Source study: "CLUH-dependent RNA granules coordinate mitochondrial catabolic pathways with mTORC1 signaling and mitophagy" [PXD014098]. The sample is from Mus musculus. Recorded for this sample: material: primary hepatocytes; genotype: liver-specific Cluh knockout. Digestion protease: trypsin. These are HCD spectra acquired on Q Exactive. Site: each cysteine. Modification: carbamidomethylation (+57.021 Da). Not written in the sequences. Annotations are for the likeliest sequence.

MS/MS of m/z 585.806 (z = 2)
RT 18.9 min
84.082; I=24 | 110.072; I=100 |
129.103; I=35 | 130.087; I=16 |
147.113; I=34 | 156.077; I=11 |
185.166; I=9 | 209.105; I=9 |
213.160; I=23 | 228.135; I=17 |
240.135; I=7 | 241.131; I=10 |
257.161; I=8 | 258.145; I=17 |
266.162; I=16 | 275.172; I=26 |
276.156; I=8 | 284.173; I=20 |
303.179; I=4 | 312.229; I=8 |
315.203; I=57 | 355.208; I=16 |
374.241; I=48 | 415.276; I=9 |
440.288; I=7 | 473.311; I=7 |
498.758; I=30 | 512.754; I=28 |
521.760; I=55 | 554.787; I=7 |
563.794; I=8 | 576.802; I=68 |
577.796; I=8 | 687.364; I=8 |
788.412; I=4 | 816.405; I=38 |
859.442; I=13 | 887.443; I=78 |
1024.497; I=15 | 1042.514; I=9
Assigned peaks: 147.113 y1 +K | 284.173 y2 +H | 355.208 y3 +A | 687.364 b6 | 816.405 b7 +E | 887.443 b8 +A | 1024.497 b9 +H | 512.754 b9++ | 129.103 y1-H2O | 130.087 y1-NH3 | 266.162 y2-H2O | 241.131 b2-NH3 | 788.412 a7 | 859.442 a8 | 576.802 p-H2O++ | 209.105 internal-AH | 84.082 immonium K-NH3 | 110.072 immonium H
Sequence: TRMQGLEAHK
P(correct): 90%
Lower-ranked matches: none in contention
Mods: none | Matched intensity: 58% | Cleavages seen: 4 of 9 | Protein match: Tricarboxylate transport protein, mitochondrial (Slc25a1, Q8JZU2) | Taxon: Mus musculus | Order not fixed by the main ion series: T1-L6